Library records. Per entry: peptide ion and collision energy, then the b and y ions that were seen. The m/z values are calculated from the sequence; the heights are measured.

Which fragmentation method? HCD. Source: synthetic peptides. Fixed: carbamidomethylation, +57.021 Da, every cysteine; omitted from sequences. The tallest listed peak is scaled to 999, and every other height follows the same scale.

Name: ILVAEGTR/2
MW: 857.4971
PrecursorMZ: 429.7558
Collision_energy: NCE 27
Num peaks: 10
175.119 20 y1
227.175 410 b2
316.672 20 y6 2+
326.244 40 b3
333.188 90 y3
373.214 10 y7 2+
462.231 100 y4
533.268 420 y5
632.336 999 y6
745.420 210 y7

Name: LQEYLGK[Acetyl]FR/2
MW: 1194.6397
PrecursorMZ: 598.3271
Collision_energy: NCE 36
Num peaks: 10
175.119 120 y1
242.150 390 b2
322.187 80 y2
371.193 120 b3
492.293 30 y3
549.314 579 y4
662.398 360 y5
825.462 519 y6
954.504 999 y7
1082.563 60 y8

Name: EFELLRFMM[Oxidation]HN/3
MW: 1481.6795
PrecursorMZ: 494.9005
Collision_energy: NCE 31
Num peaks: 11
133.061 160 y1
270.120 260 y2
277.118 70 b2
417.155 100 y3
426.186 529 y6 2+
482.728 999 y7 2+
539.270 919 y8 2+
548.196 70 y4
603.792 759 y9 2+
677.326 60 y10 2+
695.264 30 y5

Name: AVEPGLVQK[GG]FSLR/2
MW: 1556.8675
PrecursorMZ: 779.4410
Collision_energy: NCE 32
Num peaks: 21
171.113 240 b2
175.119 60 y1
288.203 30 y2
300.155 50 b3
375.235 80 y3
454.230 20 b5
496.288 30 y7 2+
522.303 120 y4
552.830 20 y8 2+
567.314 30 b6
581.341 30 y9 2+
629.867 999 y10 2+
666.382 10 b7
694.388 20 y11 2+
764.441 170 y5
892.500 440 y6
991.568 380 y7
1104.652 70 y8
1161.674 130 y9
1258.727 509 y10
1387.769 70 y11

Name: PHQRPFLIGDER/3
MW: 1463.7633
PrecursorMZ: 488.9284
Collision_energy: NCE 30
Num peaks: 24
175.119 140 y1
235.119 370 b2
260.143 30 b4 2+
295.151 20 y5 2+
304.162 999 y2
363.178 10 b3
382.204 80 b6 2+
419.188 10 y3
438.746 180 b7 2+
476.210 200 y4
495.288 50 b8 2+
519.279 30 b4
523.798 20 b9 2+
551.804 80 y9 2+
581.312 200 b10 2+
589.294 160 y5
615.833 799 y10 2+
616.331 549 b5
684.363 749 y11 2+
702.378 50 y6
763.400 30 b6
849.446 20 y7
876.484 70 b7
946.499 100 y8

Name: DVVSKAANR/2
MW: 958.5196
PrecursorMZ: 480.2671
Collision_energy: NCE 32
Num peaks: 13
175.119 70 y1
215.103 519 b2
280.169 70 y5 2+
289.162 50 y2
314.171 110 b3
323.685 180 y6 2+
360.199 110 y3
373.219 320 y7 2+
422.754 100 y8 2+
431.236 400 y4
559.331 290 y5
646.363 999 y6
745.432 500 y7

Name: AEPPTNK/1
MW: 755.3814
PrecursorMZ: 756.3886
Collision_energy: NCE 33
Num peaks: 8
147.113 10 y1
201.087 20 b2
261.156 30 y2
298.140 10 b3
362.203 20 y3
459.256 130 y4
556.309 999 y5
610.283 10 b6

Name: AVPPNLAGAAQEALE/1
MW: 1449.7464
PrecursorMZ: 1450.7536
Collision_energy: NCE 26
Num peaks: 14
592.345 10 b6
663.382 50 b7
720.404 20 b8
788.378 30 y8
791.441 70 b9
859.416 20 y9
862.478 70 b10
972.500 10 y10
990.537 50 b11
1119.579 60 b12
1183.595 20 y12
1190.616 80 b13
1280.648 999 y13
1303.700 90 b14

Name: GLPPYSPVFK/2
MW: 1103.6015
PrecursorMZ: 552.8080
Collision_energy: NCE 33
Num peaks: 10
147.113 90 y1
171.113 20 b2
294.181 90 y2
419.229 340 y7 2+
467.755 999 y8 2+
490.302 100 y4
577.334 80 y5
740.398 100 y6
837.451 470 y7
934.503 150 y8

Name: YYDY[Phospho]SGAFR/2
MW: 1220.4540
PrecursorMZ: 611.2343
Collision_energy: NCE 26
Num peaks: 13
175.119 40 y1
322.187 40 y2
327.134 140 b2
393.224 20 y3
442.161 70 b3
448.171 30 y7 2+
450.246 80 y4
529.703 310 y8 2+
537.278 140 y5
685.191 30 b4
780.308 190 y6
895.335 999 y7
1058.398 210 y8